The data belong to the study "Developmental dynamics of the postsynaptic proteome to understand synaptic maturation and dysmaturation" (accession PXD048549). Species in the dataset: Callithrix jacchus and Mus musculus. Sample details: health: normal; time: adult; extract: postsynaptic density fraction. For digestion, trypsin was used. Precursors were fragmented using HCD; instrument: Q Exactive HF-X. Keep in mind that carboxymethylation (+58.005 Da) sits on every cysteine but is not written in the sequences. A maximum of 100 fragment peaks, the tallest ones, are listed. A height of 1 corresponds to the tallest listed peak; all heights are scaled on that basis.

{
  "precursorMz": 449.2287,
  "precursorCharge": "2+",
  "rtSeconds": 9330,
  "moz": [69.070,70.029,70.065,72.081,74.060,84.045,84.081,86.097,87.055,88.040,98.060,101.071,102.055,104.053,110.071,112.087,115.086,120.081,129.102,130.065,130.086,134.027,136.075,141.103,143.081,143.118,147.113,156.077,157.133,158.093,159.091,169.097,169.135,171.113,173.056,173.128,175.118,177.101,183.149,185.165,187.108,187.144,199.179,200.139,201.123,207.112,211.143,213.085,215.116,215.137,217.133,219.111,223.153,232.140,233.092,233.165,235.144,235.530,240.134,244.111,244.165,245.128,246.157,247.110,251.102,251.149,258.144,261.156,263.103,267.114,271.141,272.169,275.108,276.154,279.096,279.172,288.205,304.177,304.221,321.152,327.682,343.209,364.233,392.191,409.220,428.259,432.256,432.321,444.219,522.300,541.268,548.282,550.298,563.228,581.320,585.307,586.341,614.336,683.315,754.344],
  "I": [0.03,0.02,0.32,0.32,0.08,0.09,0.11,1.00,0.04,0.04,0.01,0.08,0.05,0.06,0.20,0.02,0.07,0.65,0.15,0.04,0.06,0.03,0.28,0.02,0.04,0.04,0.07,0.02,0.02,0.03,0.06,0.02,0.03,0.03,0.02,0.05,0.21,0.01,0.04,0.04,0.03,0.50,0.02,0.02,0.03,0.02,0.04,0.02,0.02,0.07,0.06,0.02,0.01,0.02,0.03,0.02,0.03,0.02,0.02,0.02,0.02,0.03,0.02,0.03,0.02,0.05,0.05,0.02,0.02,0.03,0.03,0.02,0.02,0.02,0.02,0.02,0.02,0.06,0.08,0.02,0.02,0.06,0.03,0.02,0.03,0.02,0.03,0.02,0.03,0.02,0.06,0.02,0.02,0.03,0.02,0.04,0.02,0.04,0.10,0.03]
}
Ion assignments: 175.118 = y1, 409.220 = y3, 522.300 = y4, 683.315 = y5, 215.137 = b2, 158.093 = y1-NH3, 321.152 = y2-NH3, 392.191 = y3-NH3, 74.060 = a1, 187.144 = a2, 86.097 = imm(L/I), 112.087 = imm(R-NH3), 136.075 = imm(Y)
Assignment: TICIAYR, probability 0.55; TICLAYR, probability 0.25
Leucine and isoleucine cannot be told apart here.